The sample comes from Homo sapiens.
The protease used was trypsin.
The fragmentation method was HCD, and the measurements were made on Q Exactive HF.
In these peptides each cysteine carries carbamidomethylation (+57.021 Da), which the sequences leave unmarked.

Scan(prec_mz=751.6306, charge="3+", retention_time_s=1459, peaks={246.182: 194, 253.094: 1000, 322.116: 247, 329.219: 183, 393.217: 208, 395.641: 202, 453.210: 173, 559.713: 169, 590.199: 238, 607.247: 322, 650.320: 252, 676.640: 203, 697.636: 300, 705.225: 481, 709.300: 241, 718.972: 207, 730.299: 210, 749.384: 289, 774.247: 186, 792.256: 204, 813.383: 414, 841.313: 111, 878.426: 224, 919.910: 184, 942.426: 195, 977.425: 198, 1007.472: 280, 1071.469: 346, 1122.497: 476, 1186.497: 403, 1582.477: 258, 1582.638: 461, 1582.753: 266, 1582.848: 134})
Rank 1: HDS[Phospho]GLDSM[Oxidation]KDEEYEQM[Oxidation]VK
Chance of being right: 0.99
Chemical formula: C88H138N23O40PS2; Protein: NF-kappa-B inhibitor alpha (NFKBIA, P25963); Position in protein: 30-47; Protein's organism: Homo sapiens; Stretches of unproven order: H1-D2, S3-L5, M8-K9, E14-Q15, V17-K18
Fragment assignments:
246.182: y2+
253.094: b2+
322.116: b3-H3PO4+
329.219: y3-CH4SO+
393.217: y3+
590.199: b5+
607.247: b6-H3PO4+
650.320: y5+
705.225: b6+
718.972: precursor-H3PO4+++
730.299: precursor-CH4SO+++
749.384: y6-CH4SO+
774.247: b7-H2O+
792.256: b7+
813.383: y6+
841.313: b8-H3PO4+
878.426: y7-CH4SO+
942.426: y7+
1007.472: y8-CH4SO+
1071.469: y8+
1122.497: y9-CH4SO+
1186.497: y9+